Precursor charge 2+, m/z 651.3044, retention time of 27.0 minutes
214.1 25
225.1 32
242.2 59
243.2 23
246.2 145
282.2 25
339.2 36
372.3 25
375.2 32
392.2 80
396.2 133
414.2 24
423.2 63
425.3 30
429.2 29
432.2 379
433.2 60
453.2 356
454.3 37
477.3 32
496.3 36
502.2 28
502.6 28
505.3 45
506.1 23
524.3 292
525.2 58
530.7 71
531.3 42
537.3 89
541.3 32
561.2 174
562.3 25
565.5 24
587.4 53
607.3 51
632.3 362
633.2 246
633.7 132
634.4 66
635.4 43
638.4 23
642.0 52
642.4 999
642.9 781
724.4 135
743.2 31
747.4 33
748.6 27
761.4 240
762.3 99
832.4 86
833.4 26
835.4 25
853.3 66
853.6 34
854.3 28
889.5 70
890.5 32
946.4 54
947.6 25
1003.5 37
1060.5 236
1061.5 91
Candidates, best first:
#1 QLGGGGAEAEGEAR (almost certain, 99%)
Modifications: none; Calculated mass: 1300.6008 Da; Intensity explained: 68%; Bonds covered: 12 of 13; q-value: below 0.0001; From protein: ATP-dependent transporter ycf16 (AB1Y20_014080, A0AB34IGX6); Position in protein: 773-786
Annotated peaks: 246.2 -> y2, 375.2 -> y3, 432.2 -> y4, 561.2 -> y5, 632.3 -> y6, 761.4 -> y7, 832.4 -> y8, 889.5 -> y9, 946.4 -> y10, 1003.5 -> y11, 1060.5 -> y12, 530.7 -> y12^2+, 587.4 -> y13^2+, 242.2 -> b2, 541.3 -> b7, 414.2 -> y4-H2O, 225.1 -> b2-NH3, 282.2 -> b3-NH3, 339.2 -> b4-NH3, 396.2 -> b5-NH3, 453.2 -> b6-NH3, 524.3 -> b7-NH3, 724.4 -> b9-NH3, 853.3 -> b10-NH3, 214.1 -> a2, 642.4 -> precursor-H2O^2+, 433.2 -> y4 M+1, 454.3 -> b6-NH3 M+1, 525.2 -> b7-NH3 M+1, 562.3 -> y5 M+1, 762.3 -> y7 M+1, 833.4 -> y8 M+1, 890.5 -> y9 M+1, 947.6 -> y10 M+1, 1061.5 -> y12 M+1

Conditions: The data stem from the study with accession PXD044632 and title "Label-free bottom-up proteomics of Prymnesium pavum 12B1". The sample was obtained from Prymnesium parvum. Recorded for this sample: strain: 12B1; material: lyophilized cell pellet; extract: tryptic peptides (urea/SDS lysate). Protease used: trypsin. Acquisition: CID on Orbitrap Fusion. MS2 resolution: low (0.5 m/z tolerance).